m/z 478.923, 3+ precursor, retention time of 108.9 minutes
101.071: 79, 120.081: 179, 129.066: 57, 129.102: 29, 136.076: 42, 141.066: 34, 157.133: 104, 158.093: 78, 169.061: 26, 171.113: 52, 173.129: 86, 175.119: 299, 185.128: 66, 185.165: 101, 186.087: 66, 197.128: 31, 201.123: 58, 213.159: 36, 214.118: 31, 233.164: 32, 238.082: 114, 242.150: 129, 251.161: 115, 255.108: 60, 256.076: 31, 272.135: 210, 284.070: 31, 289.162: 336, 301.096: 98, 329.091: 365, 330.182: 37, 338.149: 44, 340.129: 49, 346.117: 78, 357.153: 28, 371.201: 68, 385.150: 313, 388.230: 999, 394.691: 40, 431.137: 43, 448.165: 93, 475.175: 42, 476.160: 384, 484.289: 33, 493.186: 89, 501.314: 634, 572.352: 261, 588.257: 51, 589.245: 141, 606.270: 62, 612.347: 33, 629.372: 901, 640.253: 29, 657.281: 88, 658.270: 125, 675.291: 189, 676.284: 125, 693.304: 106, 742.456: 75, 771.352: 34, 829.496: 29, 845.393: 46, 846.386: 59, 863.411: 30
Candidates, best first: {"(cam)-QC(cam)FLSLGALVNR": 0.65}
Labelled peaks:
101.071: 79 [imm Q], 120.081: 179 [imm F], 129.066: 57 [internal GA], 129.102: 29 [?], 136.076: 42 [?], 141.066: 34 [?], 157.133: 104 [internal AL-CO], 158.093: 78 [a1], 169.061: 26 [?], 171.113: 52 [internal LG], 173.129: 86 [internal LS-CO], 175.119: 299 [y1], 185.128: 66 [internal AL], 185.165: 101 [internal LV-CO], 186.087: 66 [b1], 197.128: 31 [?], 201.123: 58 [internal LS], 213.159: 36 [internal LV], 214.118: 31 [internal VN], 233.164: 32 [?], 238.082: 114 [?], 242.150: 129 [internal LGA], 251.161: 115 [y4^2], 255.108: 60 [?], 256.076: 31 [?], 272.135: 210 [y2-NH3], 284.070: 31 [?], 289.162: 336 [y2], 301.096: 98 [?], 329.091: 365 [b2-NH3], 330.182: 37 [?], 338.149: 44 [?], 340.129: 49 [?], 346.117: 78 [b2], 357.153: 28 [?], 371.201: 68 [y3-NH3], 385.150: 313 [?], 388.230: 999 [y3], 394.691: 40 [?], 431.137: 43 [?], 448.165: 93 [?], 475.175: 42 [b3-H2O], 476.160: 384 [b3-NH3], 484.289: 33 [y4-NH3], 493.186: 89 [b3], 501.314: 634 [y4], 572.352: 261 [y5], 588.257: 51 [b4-H2O], 589.245: 141 [b4-NH3], 606.270: 62 [b4], 612.347: 33 [y6-NH3], 629.372: 901 [y6], 640.253: 29 [?], 657.281: 88 [?], 658.270: 125 [?], 675.291: 189 [b5-H2O], 676.284: 125 [?], 693.304: 106 [b5], 742.456: 75 [y7], 771.352: 34 [?], 829.496: 29 [y8], 845.393: 46 [b7-H2O], 846.386: 59 [b7-NH3], 863.411: 30 [b7]

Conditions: Species: Nematostella vectensis. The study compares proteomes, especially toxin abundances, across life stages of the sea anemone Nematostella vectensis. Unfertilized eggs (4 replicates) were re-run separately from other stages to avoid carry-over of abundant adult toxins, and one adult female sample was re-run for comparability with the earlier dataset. The protease here was trypsin. Acquisition: HCD on Q Exactive.